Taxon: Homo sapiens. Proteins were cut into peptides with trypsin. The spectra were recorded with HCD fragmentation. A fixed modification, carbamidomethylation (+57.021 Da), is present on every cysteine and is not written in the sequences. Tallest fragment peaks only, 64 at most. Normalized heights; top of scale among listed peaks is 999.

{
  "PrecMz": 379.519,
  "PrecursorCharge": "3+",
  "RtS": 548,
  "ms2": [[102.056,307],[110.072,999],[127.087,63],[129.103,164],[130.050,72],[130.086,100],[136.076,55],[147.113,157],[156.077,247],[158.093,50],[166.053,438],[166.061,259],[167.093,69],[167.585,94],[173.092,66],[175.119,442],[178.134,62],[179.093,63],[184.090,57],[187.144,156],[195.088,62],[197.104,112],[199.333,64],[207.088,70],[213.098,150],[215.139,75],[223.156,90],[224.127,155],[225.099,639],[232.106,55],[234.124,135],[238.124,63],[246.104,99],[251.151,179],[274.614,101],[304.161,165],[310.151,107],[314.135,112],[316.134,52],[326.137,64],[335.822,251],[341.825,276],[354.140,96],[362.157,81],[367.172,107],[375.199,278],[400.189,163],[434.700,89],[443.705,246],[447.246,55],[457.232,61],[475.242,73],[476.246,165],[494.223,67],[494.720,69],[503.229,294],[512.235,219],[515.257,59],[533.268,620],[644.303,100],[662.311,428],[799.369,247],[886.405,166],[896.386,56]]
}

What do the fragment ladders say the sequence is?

The precursor is at m/z 379.519, its charge is 3+, and its neutral mass is 1135.535 Da.

y series, reading in from the C-terminus, initial value water plus a proton (19.018):
y1 175.119: +156.101 = R
y2 304.161: +129.042 = tentatively E
y3 375.199: +71.038 = A
y4 476.246: +101.047 = T
y5 533.268: +57.022 = G
y6 662.311: +129.043 = E
y7 799.369: +137.058 = H
y8 886.405: +87.036 = S
The gap from the last y ion to the whole peptide (MH+) is 250.14, which corresponds to possibly H + L/I (order not shown)

b series, reading in from the N-terminus, initial value a proton (1.007):
b2 251.151: +250.144 = possibly H + L/I (order not shown)
b4 475.242: +224.091 = possibly H + S (order not shown)

So far the sequence reads (250.144 Da)SHEGTA(129.042 Da)R, with masses in place of the unread parts.

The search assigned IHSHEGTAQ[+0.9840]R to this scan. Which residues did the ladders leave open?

250.144 = IH (calculated 250.143)
129.042 = Q[+0.9840] (calculated 129.043)
Its calculated mass is 1135.537 Da, and the precursor gives 1135.535.

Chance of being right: 0.99
Peak annotations: 175.12 -> y1; 304.16 -> y2; 375.20 -> y3; 476.25 -> y4; 533.27 -> y5; 662.31 -> y6; 799.37 -> y7; 400.19 -> y7++; 886.41 -> y8; 443.71 -> y8++; 512.24 -> y9++; 341.83 -> y9+++; 251.15 -> b2; 475.24 -> b4; 238.12 -> b4++; 158.09 -> y1-NH3; 515.26 -> y5-H2O; 644.30 -> y6-H2O; 434.70 -> y8-H2O++; 503.23 -> y9-H2O++; 457.23 -> b4-H2O; 223.16 -> a2; 447.25 -> a4; 173.09 -> int(TA); 197.10 -> int(HS-CO); 207.09 -> int(HS-H2O); 225.10 -> int(HS); 354.14 -> int(SHE); 362.16 -> int(HSH); 102.06 -> E immonium; 110.07 -> H immonium